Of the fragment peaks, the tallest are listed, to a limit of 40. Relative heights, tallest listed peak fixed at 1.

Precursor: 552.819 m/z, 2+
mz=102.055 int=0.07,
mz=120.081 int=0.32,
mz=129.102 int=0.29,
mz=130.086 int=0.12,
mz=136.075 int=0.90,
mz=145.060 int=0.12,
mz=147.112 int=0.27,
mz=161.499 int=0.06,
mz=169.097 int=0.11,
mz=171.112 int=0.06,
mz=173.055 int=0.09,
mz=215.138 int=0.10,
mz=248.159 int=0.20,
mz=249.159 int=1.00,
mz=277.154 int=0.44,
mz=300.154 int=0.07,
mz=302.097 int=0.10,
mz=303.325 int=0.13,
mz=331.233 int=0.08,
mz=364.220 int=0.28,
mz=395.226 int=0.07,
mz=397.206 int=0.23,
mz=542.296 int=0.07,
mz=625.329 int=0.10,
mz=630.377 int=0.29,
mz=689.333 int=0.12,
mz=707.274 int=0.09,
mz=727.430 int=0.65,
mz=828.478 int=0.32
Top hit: YITPALDLAK
Match confidence: 0.99
Cleavages seen: 5 of 9 | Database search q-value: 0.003 | Observed mass: 1103.623 Da | Stretches of unproven order: Y1-I2, A5-D7, L8-A9
Peak assignments:
129.10  y1-H2O
130.09  y1-NH3
136.08  Imm-Y
147.11  y1
169.10  internal PA
215.14  internal IT
249.16  a2
277.15  b2
300.15  internal ALD
331.23  y3
364.22  y7++
397.21  internal PALD
630.38  y6
727.43  y7
828.48  y8

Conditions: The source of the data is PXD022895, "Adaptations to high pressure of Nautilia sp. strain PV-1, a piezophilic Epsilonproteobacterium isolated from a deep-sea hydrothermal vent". Biological source: Nautilia sp. PV-1. Recorded for this sample: strain: PV-1; material: cells; genome: NZ_CP026530. Proteolytic enzyme: trypsin. Acquired on Q Exactive HF.